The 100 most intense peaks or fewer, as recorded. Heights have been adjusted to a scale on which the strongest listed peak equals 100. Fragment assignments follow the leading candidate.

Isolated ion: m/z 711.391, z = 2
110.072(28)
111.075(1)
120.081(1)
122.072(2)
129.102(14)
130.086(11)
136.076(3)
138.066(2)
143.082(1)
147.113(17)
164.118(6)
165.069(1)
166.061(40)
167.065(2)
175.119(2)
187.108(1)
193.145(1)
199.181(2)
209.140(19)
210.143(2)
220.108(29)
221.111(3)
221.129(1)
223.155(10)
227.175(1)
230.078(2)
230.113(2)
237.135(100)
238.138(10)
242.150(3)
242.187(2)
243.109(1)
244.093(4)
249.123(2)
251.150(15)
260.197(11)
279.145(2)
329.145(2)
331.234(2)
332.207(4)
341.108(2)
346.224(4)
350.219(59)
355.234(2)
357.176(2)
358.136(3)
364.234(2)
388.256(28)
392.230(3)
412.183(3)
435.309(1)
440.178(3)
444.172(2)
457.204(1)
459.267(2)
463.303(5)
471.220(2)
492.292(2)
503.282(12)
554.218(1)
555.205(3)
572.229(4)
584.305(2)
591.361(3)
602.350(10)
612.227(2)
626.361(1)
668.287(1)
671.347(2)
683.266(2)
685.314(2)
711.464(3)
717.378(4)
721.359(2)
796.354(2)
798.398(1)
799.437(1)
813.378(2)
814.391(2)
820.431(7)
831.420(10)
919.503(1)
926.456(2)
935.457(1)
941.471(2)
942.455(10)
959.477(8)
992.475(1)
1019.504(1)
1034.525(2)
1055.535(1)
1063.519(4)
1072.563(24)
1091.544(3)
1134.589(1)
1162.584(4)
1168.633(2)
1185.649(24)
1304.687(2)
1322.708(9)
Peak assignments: y1 +K (147.113), y2 +L (260.197), y3 +A (331.234), y4 +G (388.256), y5 +D (503.282), y6 +V (602.350), y7 +D (717.378), y8 +N (831.420), y9 +Q (959.477), y10 +L (1072.563), y11 +L (1185.649), y12 +H (1322.708), b2 +VH (237.135), b3 +L (350.219), b4 +L (463.303), b5 +Q (591.361), b7 +ND (820.431), b8 +V (919.503), b9 +D (1034.525), b10 +G (1091.544), b11 +A (1162.584), y1-H2O (129.102), y1-NH3 (130.086), y2-H2O (242.187), y8-NH3 (814.391), y9-H2O (941.471), y9-NH3 (942.455), y10-NH3 (1055.535), y12-H2O (1304.687), b3-H2O (332.207), a2 (209.140), a4 (435.309), a11 (1134.589), int LL-CO (199.181), int HL-CO (223.155), int LL (227.175), int ND (230.078), int LQ (242.150), int QN (243.109), int DGA (244.093), int HL (251.150), int NDV (329.145), int LLQ (355.234), int DGAL (357.176), int QND (358.136), int HLL (364.234), int NDVD (444.172), int QNDV (457.204), int LQND (471.220), int HLLQ (492.292), H immonium (110.072), H immonium 13C (111.075), a2 13C (210.143), b2 13C (238.138)
Rank 1: VHLLQNDVDGALK [almost certain, 99%]
Modifications: none | Calculated mass: 1420.7674 Da | Share of listed intensity explained: 76% | Protein match: Leucine-rich PPR motif-containing protein, mitochondrial (LOC118265583, A0A9R0EHS7)

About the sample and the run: The study covers Spodoptera frugiperda and Trichoplusia ni. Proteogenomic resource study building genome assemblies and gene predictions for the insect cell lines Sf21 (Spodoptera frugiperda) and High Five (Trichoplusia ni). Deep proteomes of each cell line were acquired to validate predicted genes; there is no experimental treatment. Proteolytic enzyme: trypsin. Where isotope peaks gave a fragment's charge, it was converted to its singly charged m/z.